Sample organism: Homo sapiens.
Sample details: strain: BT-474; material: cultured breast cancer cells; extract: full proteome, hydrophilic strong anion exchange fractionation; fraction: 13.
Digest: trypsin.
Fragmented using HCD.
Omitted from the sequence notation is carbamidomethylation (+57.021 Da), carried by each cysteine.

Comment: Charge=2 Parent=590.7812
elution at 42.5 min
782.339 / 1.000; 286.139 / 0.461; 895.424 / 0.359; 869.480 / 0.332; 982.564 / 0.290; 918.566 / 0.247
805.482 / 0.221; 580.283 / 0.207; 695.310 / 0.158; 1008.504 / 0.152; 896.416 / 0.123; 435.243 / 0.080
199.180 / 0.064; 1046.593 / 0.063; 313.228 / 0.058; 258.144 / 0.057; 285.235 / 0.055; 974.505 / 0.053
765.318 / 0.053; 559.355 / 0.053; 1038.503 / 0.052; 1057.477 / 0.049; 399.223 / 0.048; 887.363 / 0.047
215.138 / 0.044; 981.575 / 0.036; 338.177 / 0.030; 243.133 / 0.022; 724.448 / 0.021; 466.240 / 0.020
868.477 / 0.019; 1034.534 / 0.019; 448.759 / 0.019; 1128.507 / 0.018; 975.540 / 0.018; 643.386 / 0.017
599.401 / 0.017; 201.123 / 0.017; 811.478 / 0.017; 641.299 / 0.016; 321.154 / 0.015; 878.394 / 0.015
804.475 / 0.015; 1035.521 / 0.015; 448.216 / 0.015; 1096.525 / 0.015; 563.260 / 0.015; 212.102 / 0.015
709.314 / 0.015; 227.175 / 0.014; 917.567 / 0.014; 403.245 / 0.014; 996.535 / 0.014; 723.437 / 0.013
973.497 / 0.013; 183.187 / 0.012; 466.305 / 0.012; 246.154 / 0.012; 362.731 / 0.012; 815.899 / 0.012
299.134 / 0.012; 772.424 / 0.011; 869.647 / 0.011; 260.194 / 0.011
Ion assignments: 466.24 y(3); 580.28 y(4); 695.31 y(5); 782.34 y(6); 895.42 y(7); 448.22 y(7)^2; 1008.50 y(8); 286.14 b(2); 399.22 b(3); 321.15 y(2)-NH3; 563.26 y(4)-NH3; 765.32 y(6)-NH3; 878.39 y(7)-NH3; 258.14 a(2); 199.18 internal LI-CO; 201.12 internal IS; 227.18 internal LI
Assignment: (+43.01)-ELISDNQYR
Confidence: 0.99
PTMs: carbamylation on the N-terminus | Molecular formula: C49H77N15O19 | Calculated mass: 1179.5520 Da | Precursor error: -3.5 ppm | Explained intensity: 54% | Bond coverage: 6 of 8 | Source protein: DNA replication licensing factor MCM3 (MCM3, P25205) | Taxon: Homo sapiens